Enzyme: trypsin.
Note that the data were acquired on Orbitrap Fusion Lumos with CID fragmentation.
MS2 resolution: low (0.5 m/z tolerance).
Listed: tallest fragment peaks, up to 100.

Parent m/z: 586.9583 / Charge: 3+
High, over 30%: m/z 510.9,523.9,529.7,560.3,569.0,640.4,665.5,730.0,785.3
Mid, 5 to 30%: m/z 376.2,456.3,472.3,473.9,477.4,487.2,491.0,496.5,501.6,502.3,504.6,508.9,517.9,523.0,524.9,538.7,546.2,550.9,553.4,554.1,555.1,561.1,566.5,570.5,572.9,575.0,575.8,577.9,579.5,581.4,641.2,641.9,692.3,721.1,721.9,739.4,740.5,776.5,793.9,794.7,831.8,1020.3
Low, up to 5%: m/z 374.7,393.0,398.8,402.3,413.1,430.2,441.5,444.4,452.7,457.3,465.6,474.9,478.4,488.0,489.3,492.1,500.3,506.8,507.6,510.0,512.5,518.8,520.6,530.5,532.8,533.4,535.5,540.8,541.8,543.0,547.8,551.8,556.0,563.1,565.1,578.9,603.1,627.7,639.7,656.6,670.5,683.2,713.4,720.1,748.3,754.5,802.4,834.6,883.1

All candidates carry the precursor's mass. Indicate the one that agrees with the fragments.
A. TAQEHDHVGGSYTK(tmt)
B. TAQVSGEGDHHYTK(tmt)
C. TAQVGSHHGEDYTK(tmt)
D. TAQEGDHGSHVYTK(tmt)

The answer is D.

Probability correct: 0.99
Fragment annotation:
| m/z | ion |
|---|---|
| 376.2 | y1 |
| 477.4 | y2 |
| 640.4 | y3 |
| 579.5 | y8++ |
| 665.5 | y10++ |
| 730.0 | y11++ |
| 793.9 | y12++ |
| 529.7 | y12+++ |
| 430.2 | b4 |
| 560.3 | b11++ |
| 641.9 | b12++ |
| 692.3 | b13++ |
| 570.5 | y8-H2O++ |
| 510.9 | y7++ or b10++ |
| 739.4 | y4 or b7 |
| 478.4 | y2 13C |